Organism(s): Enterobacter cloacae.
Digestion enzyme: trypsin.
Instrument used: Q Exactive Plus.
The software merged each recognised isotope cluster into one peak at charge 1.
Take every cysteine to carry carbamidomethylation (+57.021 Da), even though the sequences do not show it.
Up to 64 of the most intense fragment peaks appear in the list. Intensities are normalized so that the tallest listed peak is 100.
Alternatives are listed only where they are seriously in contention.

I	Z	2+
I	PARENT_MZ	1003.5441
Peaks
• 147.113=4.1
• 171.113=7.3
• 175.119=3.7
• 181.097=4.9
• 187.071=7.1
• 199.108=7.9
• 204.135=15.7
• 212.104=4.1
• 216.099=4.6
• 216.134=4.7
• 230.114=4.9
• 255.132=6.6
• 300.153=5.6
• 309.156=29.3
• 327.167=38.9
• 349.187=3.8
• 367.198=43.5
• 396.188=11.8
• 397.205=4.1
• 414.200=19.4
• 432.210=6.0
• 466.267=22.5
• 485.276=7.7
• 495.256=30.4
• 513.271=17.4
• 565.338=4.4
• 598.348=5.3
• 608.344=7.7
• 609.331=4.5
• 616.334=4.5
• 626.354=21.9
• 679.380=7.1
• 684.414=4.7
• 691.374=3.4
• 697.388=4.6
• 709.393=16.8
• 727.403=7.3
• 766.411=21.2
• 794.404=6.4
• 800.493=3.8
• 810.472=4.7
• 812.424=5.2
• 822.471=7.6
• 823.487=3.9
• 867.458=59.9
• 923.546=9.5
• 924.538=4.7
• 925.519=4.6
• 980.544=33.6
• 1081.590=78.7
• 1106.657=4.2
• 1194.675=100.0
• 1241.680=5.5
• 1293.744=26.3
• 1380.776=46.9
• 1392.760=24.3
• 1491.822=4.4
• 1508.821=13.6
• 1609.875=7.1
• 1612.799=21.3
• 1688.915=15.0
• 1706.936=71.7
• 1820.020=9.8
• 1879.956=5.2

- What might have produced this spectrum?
  * N[Deamidated]AIPTQSVLTITSNVVYGK [0.90]

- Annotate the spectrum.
  y1 at 147.113, int PT-CO at 171.113, int PT-H2O at 181.097, b2 at 187.071, int PT at 199.108, y2 at 204.135, int TQ-H2O at 212.104, int QS at 216.099, int TQ at 230.114, b3 at 300.153, int PTQ-H2O at 309.156, int PTQ at 327.167, y3-H2O at 349.187, y3 at 367.198, b4 at 397.205, int PTQS at 414.200, y4 at 466.267, int PTQSV at 513.271, y5 at 565.338, int PTQSVL at 626.354, y6 at 679.380, y7 at 766.411, b8-H2O at 794.404, y8 at 867.458, y9 at 980.544, y10 at 1081.590, y11 at 1194.675, y12 at 1293.744, y13 at 1380.776, y14 at 1508.821, y15 at 1609.875, y16-H2O at 1688.915, y16 at 1706.936, y17 at 1820.020